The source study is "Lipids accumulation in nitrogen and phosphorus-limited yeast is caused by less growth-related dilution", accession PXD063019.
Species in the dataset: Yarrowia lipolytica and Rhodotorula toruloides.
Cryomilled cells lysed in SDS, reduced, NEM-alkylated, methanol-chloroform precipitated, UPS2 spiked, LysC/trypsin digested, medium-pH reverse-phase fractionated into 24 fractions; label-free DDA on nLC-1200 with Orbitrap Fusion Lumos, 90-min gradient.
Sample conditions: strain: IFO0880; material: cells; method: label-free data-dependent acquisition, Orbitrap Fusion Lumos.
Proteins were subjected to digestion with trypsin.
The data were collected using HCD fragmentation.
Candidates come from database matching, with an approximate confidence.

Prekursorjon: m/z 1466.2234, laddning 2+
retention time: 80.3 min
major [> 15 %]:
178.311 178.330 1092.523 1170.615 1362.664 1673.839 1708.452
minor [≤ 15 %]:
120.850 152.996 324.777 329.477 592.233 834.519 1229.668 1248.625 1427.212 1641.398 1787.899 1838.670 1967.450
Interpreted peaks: {"592.23": "b5", "1092.52": "y10", "1170.62": "y23^2", "1248.63": "y12", "1362.66": "y13", "1673.84": "y16", "1787.90": "y17"}
Call: SENNFPSLAALNPTLNGVPTSTTNTSQR
Confidence: low
Neutral mass: 2930.432 Da